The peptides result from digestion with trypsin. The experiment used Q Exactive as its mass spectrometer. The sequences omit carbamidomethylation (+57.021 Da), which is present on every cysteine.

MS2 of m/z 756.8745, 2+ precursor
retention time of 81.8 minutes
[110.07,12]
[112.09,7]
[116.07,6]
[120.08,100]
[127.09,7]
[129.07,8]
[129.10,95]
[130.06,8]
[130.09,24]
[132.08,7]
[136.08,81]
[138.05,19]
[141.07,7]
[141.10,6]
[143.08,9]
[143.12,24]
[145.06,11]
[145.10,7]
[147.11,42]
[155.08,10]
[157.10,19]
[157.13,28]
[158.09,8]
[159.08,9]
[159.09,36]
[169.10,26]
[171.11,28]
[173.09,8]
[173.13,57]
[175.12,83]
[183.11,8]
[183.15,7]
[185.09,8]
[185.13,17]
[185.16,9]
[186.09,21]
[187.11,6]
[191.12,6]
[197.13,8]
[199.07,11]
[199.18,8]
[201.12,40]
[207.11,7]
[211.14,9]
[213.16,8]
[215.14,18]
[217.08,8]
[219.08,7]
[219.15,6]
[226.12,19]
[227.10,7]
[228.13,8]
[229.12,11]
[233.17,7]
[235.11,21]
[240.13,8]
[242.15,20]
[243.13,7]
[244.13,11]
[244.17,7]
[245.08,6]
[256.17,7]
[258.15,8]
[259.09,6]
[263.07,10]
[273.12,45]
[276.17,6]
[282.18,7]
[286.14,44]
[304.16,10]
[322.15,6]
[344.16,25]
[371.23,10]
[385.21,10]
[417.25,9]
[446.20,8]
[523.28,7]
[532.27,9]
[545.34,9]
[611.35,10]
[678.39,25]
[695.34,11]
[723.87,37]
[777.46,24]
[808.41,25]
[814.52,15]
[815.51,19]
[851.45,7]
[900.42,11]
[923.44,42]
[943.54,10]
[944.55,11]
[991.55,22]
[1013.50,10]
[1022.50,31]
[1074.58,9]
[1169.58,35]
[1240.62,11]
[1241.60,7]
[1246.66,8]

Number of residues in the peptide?
Residue count: 13.

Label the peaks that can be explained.
175.12 -> y1; 304.16 -> y2; 417.25 -> y3; 532.27 -> y4; 695.34 -> y5; 808.41 -> y6; 923.44 -> y7; 1022.50 -> y8; 1169.58 -> y9; 1240.62 -> y10; 145.06 -> b2; 273.12 -> b3; 344.16 -> b4; 158.09 -> y1-NH3; 112.09 -> R-NH3 immonium; 120.08 -> F immonium; 136.08 -> Y immonium

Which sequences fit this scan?
SGQAFVDLYDLER (strong)

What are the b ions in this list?
b2, b3 and b4.

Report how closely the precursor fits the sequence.
Calculation gives m/z 756.8701, hence an error of +5.8 ppm.

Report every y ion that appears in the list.
y1, y2, y3, y4, y5, y6, y7, y8, y9 and y10.

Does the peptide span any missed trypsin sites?
No missed cleavages.